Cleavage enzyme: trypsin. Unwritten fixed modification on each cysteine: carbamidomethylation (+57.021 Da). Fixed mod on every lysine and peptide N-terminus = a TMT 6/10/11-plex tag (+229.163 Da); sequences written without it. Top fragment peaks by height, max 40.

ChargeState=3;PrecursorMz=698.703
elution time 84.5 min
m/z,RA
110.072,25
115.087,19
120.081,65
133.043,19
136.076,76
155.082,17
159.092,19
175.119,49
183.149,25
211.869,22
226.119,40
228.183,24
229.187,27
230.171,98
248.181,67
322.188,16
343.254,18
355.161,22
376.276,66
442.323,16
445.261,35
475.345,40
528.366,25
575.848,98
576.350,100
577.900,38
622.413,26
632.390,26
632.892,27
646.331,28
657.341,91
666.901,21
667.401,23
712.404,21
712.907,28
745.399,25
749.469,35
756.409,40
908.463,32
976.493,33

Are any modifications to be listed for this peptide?
No, there is none to report.

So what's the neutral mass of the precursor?
By the relation M = (m/z − 1.00728) × 3, M is 2093.087 Da.

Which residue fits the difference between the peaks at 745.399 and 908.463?
Taking the difference yields 163.064, in agreement with tyrosine (Y), residue mass 163.063.

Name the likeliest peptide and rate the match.
TNPDVYGPLYVGIWDR
Confidence: 99%

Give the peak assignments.
175.12: y1, 646.33: y5, 745.40: y6, 908.46: y7, 445.26: b2, 657.34: b4, 756.41: b5, 976.49: b7, 136.08: immonium Y, 159.09: immonium W, 230.17: whole tag

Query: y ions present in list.
y1, y5, y6 and y7.